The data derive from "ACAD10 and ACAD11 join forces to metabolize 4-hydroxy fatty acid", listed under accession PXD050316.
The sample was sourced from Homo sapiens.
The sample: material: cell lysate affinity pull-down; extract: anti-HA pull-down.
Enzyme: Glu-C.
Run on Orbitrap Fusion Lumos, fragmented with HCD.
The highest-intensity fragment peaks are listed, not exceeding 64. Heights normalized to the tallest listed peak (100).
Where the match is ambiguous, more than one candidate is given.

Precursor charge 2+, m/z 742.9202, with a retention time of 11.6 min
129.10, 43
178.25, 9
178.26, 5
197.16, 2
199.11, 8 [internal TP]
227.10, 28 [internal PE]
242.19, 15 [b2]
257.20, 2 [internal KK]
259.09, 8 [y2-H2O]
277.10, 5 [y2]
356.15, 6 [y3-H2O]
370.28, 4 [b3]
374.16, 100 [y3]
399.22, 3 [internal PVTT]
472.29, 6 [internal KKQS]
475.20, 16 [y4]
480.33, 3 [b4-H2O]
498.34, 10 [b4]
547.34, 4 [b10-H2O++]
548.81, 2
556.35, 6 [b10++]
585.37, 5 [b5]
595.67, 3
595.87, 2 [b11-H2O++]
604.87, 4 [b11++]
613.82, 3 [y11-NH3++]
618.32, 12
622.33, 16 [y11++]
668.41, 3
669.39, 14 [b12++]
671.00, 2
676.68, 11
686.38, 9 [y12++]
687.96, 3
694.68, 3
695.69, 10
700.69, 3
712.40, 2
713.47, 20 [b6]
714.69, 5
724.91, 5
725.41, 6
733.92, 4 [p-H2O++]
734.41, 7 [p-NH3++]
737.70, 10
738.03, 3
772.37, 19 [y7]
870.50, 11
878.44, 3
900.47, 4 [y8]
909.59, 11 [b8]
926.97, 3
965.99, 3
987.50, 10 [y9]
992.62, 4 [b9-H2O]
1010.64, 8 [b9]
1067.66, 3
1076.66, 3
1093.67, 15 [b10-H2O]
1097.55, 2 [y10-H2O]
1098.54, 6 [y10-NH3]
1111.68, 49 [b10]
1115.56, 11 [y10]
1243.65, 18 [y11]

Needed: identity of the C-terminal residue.
Glutamate (E).

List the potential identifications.
  LKKQSKPVTTPEE (99%)

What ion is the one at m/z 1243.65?
What appears at m/z 1243.65 is y11, namely the last 11 residues (KQSKPVTTPEE), charge 1+.

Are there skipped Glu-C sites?
1, on the C-terminal side of E12.

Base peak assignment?
The identity of the m/z 374.16 peak is y3: the last 3 residues (PEE), charge 1+.